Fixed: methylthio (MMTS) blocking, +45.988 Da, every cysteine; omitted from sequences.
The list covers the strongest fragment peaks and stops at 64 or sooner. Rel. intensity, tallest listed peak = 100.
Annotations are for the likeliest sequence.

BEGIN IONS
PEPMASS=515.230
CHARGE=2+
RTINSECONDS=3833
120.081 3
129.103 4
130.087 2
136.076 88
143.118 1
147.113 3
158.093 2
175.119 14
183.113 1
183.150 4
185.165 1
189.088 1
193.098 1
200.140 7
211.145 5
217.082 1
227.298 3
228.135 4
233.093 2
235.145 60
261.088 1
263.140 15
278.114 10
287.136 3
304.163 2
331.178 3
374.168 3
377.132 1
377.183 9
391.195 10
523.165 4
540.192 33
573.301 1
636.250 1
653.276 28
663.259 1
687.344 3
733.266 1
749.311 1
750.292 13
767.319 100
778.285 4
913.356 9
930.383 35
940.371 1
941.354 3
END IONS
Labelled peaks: 136.076: immonium Y; 158.093: y1-NH3; 175.119: y1; 189.088: int SE-CO; 200.140: int NL-CO; 217.082: int SE; 228.135: int NL; 235.145: a2; 263.140: b2; 278.114: int YN; 287.136: y2-NH3; 304.163: y2; 374.168: y3-NH3; 377.132: int NLC; 377.183: b3; 391.195: y3; 523.165: y4-NH3; 540.192: y4; 636.250: y5-NH3; 653.276: y5; 749.311: y6-H2O; 750.292: y6-NH3; 767.319: y6; 913.356: y7-NH3; 930.383: y7
Putative IDs:
* VYNLCSER [99%]
Formula: C42H68N12O14S2
Cleavages seen: 7 of 7
Precursor neutral mass: 1028.445 Da
Order not shown by the fragments: none

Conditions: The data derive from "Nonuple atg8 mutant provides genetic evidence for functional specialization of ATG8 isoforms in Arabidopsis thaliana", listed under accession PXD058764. Taxonomy: Arabidopsis thaliana. Sample conditions: strain: Col-0; material: seedlings, 7-day-old; extract: streptavidin pull-down of biotinylated proteins, on-bead trypsin digest. The digest was prepared with trypsin. Tandem mass spectra were obtained on Orbitrap Exploris 480 by means of HCD fragmentation.